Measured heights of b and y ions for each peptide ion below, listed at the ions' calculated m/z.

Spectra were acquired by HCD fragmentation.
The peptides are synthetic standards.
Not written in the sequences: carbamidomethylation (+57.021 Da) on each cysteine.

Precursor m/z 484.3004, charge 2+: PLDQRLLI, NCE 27
[
132.102(200) y1
211.144(280) b2
245.186(120) y2
305.669(140) b5++
362.211(340) b6++
418.753(460) b7++
514.371(140) y4
642.430(340) y5
757.457(1000) y6
870.541(700) y7
]

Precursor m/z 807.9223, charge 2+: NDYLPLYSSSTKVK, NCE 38
[
147.113(30) y1
230.077(650) b2
246.181(40) y2
374.276(40) y3
393.140(1000) b3
475.324(50) y4
506.225(10) b4
555.314(30) y10++
562.356(50) y5
649.388(60) y6
736.420(90) y7
899.483(130) y8
1012.567(40) y9
1109.620(330) y10
1222.704(30) y11
]

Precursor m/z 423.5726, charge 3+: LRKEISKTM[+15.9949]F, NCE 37
[
166.086(620) y1
199.647(60) b3++
264.169(640) b4++
270.192(350) b2
313.122(150) y2
320.711(140) b5++
364.227(50) b6++
398.287(800) b3
414.169(190) y3
428.274(190) b7++
478.798(170) b8++
527.330(1000) b4
542.264(70) y4
629.296(280) y5
640.414(120) b5
727.446(120) b6
855.541(120) b7
]

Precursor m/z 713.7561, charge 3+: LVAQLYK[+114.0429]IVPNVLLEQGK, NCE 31
[
147.113(20) y1
204.134(30) y2
213.160(270) b2
284.197(60) b3
332.193(70) y3
412.255(100) b4
461.235(120) y4
465.774(30) b7++
499.287(430) y9++
525.340(80) b5
548.822(50) y10++
571.850(10) b9++
574.320(200) y5
687.404(210) y6
688.403(120) b6
726.433(40) y12++
726.932(40) b12++
786.472(110) y7
807.964(80) y13++
864.506(30) y14++
900.515(130) y8
928.536(30) y15++
930.541(200) b7
964.054(70) y16++
997.568(1000) y9
1013.588(20) y17++
1043.625(110) b8
1096.636(140) y10
1142.693(80) b9
1209.720(90) y11
1353.789(10) b11
1451.858(20) y12
1452.857(10) b12
]